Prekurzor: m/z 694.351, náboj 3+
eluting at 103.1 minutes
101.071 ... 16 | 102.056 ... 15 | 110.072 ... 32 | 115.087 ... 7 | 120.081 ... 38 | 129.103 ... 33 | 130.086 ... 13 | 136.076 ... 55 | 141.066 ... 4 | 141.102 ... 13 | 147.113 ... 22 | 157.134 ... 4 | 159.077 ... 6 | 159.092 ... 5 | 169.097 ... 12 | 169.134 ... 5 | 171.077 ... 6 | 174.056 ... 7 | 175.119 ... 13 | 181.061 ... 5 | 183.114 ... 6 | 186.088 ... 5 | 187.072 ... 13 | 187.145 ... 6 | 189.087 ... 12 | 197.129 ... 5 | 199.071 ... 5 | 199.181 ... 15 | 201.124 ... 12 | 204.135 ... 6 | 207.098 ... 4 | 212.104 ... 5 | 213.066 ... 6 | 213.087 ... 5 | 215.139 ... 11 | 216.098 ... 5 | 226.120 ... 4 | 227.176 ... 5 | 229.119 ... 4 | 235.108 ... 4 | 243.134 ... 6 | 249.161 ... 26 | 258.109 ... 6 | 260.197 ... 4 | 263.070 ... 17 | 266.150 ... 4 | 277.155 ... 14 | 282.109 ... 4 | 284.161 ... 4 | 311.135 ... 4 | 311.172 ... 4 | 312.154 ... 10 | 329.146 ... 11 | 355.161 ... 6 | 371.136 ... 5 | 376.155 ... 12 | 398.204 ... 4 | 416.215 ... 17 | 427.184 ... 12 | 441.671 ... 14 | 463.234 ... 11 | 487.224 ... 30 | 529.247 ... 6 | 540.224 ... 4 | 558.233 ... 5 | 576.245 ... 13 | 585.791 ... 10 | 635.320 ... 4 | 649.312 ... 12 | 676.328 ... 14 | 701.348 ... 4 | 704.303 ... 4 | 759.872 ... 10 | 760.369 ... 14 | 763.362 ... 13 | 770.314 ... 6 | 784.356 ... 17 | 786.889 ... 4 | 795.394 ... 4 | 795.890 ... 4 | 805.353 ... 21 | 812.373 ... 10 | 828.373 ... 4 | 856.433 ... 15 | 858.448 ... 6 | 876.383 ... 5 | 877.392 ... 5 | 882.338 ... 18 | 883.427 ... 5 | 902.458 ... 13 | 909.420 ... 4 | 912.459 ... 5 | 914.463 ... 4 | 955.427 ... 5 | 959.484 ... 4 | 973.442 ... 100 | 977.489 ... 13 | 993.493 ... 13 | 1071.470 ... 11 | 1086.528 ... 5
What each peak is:
ion	m/z
y1 +K	147.113
y2 +G	204.135
y4 +PD	416.215
y5 +C[Carbamidomethyl]	576.245
y6 +Q	704.303
y7 +T	805.353
y8 +A	876.383
y9 +P	973.442
y9^2+	487.224
y10 +L	1086.528
b2 +LY	277.155
y1-H2O	129.103
y1-NH3	130.086
y4-H2O	398.204
y5-H2O	558.233
y9-H2O	955.427
b7-H2O	763.362
b9-H2O	977.489
a2	249.161
immonium Q	101.071
immonium Y	136.076
y8 13C	877.392
Suggested sequence: LYTTSSQLTLPATQC[Carbamidomethyl]PDGK
Assignment confidence: 90%
PTMs: carbamidomethylation on C15; Formula: C89H145N23O32S; Monoisotopic mass: 2080.0147 Da; Backbone bonds with an ion: 10 of 18; Precursor neutral mass: 2080.031 Da; Stretches of unproven order: L1-Y2, T3-T9, P16-D17

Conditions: Origin (species): Homo sapiens. Experimental condition: material: stimulated saliva; extract: LysC and trypsin digest; method: nano-LC C18 reversed phase, Q Exactive HF, top12 DDA HCD. The method of fragmentation was HCD.